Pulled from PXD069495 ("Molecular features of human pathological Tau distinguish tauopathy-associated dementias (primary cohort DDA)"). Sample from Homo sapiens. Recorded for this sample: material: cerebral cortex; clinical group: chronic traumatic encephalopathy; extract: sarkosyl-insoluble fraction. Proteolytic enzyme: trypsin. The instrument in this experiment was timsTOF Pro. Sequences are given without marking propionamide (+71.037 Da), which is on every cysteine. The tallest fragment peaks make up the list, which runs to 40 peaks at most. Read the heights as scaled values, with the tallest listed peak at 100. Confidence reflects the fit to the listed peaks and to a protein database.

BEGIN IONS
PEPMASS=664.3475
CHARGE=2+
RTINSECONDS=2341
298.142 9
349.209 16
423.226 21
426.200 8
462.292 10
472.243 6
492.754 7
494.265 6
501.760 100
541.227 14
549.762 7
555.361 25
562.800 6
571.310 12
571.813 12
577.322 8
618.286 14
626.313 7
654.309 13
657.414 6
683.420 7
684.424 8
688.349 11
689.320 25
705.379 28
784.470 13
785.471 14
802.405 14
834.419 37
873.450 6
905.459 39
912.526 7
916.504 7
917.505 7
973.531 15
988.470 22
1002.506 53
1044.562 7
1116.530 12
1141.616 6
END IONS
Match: (pyro)-ETLPAEQDLTTK
Probability correct: 70%
Observed mass: 1326.680 Da
Assigned peaks: int PAE 298.142, y3 349.209, b4 423.226, int PAEQ 426.200, y4 462.292, y9-H2O++ 492.754, b5 494.265, y9++ 501.760, int PAEQD 541.227, y5 577.322, int PAEQDL 654.309, y6-NH3 688.349, y6 705.379, y7 834.419, y8 905.459, y9 1002.506